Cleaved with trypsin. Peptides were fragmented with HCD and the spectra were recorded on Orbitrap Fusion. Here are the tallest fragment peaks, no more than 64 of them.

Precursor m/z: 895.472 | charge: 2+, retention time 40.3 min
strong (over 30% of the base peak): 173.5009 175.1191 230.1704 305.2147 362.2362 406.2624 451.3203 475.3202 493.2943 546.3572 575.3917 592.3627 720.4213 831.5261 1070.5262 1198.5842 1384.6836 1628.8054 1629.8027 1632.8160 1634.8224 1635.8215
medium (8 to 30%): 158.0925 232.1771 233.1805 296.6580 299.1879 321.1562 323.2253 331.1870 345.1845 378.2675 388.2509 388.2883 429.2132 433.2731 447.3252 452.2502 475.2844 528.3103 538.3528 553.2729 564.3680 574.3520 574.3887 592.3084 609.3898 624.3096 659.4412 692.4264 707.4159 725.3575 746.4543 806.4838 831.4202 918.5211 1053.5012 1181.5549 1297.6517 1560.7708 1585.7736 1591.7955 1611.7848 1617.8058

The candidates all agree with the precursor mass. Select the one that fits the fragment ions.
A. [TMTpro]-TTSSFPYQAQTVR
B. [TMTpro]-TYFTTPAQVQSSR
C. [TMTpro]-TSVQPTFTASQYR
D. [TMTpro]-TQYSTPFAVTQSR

C
Matched b and y ions stand at 3 for A, 3 for B, 13 for C and 4 for D.

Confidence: 99%
Interpreted peaks: y9 at 1070.53, b4 at 720.42, cleaved tag at 305.21, b1 at 406.26, y1 at 175.12, b3 at 592.36, b2 at 493.29, y10 at 1198.58, y12 at 1384.68, a3 at 564.37, y2-NH3 at 321.16, y4 at 553.27, b2-H2O at 475.28, y5 at 624.31, a4 at 692.43, y6 at 725.36, y1-NH3 at 158.09, b3-H2O at 574.35, a1 at 378.27, y10-NH3 at 1181.55, y11 at 1297.65, y9-NH3 at 1053.50, b6 at 918.52